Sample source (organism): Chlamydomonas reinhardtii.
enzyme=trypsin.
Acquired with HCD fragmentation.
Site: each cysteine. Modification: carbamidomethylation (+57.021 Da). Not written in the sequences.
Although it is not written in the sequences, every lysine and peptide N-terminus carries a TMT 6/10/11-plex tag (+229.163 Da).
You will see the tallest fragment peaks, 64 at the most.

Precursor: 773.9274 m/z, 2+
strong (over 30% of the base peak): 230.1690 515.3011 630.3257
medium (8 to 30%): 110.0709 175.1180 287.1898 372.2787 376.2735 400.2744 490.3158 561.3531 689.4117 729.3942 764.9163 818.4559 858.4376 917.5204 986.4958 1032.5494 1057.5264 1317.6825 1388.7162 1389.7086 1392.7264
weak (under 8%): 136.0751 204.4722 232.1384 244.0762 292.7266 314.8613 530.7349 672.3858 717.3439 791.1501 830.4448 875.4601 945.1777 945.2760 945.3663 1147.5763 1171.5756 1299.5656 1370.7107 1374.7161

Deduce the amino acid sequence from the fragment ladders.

A neutral mass of 1545.840 Da follows from the precursor at m/z 773.9274 with charge 2+.

The y ions, taken from the C-terminus, build up from water plus a proton (19.018):
y1 376.2735: +357.2557 = K(+229.16)
y2 490.3158: +114.0423 = N
y3 561.3531: +71.0373 = A
y4 689.4117: +128.0586 = Q
y5 818.4559: +129.0442 = E
y6 917.5204: +99.0645 = V
y7 1032.5494: +115.0290 = D
y8 1147.5763: +115.0269 = D
Remainder from the last y ion to MH+: 399.27 = a gap (could be A + V, or G + L/I, after taking off the terminal +229.16, in either order)

The b-ion series, read from the N-terminus, with a start of 1.007 (one proton):
b1 287.1898: +286.1825 = G with the terminal +229.16
b2 400.2744: +113.0846 = L/I
b3 515.3011: +115.0267 = D
b4 630.3257: +115.0246 = D
b5 729.3942: +99.0685 = V
b6 858.4376: +129.0434 = E
b7 986.4958: +128.0582 = Q
b8 1057.5264: +71.0306 = A
b9 1171.5756: +114.0492 = N
From the final b ion to the whole peptide (MH+ minus water): 357.26 = K(+229.16)

The match is GLDDVEQANK (calculated mass 1545.840 Da). Caveat: nothing in these steps tells L from I.

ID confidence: 99%
What each peak is:
* 230.1690 = whole tag
* 287.1898 = b1
* 372.2787 = a2
* 376.2735 = y1
* 400.2744 = b2
* 490.3158 = y2
* 515.3011 = b3
* 561.3531 = y3
* 630.3257 = b4
* 672.3858 = y4-NH3
* 689.4117 = y4
* 729.3942 = b5
* 764.9163 = precursor-H2O^2+
* 818.4559 = y5
* 830.4448 = a6
* 858.4376 = b6
* 917.5204 = y6
* 986.4958 = b7
* 1032.5494 = y7
* 1057.5264 = b8
* 1147.5763 = y8
* 1171.5756 = b9